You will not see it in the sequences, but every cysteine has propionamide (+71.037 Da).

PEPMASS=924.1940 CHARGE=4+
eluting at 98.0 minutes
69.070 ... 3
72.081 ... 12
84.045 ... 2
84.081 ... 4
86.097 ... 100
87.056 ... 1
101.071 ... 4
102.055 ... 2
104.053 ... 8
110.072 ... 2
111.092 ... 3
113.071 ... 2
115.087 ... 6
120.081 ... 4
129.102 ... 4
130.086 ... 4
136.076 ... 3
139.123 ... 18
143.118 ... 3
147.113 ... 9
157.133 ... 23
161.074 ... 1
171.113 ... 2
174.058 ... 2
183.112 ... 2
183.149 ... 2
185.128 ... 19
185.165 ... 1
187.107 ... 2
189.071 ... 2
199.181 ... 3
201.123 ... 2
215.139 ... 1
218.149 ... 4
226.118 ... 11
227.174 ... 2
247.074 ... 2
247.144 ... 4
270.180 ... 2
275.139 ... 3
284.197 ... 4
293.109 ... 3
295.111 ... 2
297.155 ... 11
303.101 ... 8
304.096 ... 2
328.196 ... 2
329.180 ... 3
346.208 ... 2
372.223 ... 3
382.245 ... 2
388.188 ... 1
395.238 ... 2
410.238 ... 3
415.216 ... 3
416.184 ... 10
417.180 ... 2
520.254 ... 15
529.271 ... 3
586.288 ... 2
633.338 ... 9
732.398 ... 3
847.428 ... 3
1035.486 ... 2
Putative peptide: AIVDCGFEHPSEVQHECIPQAILGMDVLCQAK
Probability: 0.90
Elemental formula: C159H253N43O50S4
Monoisotopic mass: 3692.7459 Da
Intensity explained: 76%
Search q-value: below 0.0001
Observed mass: 3692.747 Da
Ion assignments: 147.113 (y(1)), 218.149 (y(2)), 346.208 (y(3)), 520.254 (y(4)), 633.338 (y(5)), 732.398 (y(6)), 847.428 (y(7)), 1035.486 (y(9)), 185.128 (b(2)), 284.197 (b(3)), 129.102 (y(1)-H2O), 130.086 (y(1)-NH3), 201.123 (y(2)-NH3), 328.196 (y(3)-H2O), 329.180 (y(3)-NH3), 415.216 (y(7)-H2O++), 157.133 (a(2)), 143.118 (LG-CO internal), 161.074 (GM-CO internal), 171.113 (LG internal), 189.071 (GM internal), 199.181 (IL-CO internal), 226.118 (PQ internal), 227.174 (IL internal), 247.074 (MD internal), 297.155 (PQA internal), 304.096 (EC internal), 410.238 (IPQA internal), 417.180 (ECI internal), 72.081 (imm. V), 84.045 (imm. E-H2O), 84.081 (imm. K-NH3), 86.097 (imm. L/I), 101.071 (imm. Q), 102.055 (imm. E), 104.053 (imm. M), 110.072 (imm. H), 120.081 (imm. F)

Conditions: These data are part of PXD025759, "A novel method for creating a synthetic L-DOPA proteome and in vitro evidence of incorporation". Organism: Homo sapiens. Conditions of this sample: strain: SH-SY5Y; material: cell lysate tryptic digest (pooled, untreated cells); treatment: none (unconverted control digest); dose: none. Proteins were digested with trypsin. Acquired on Q Exactive.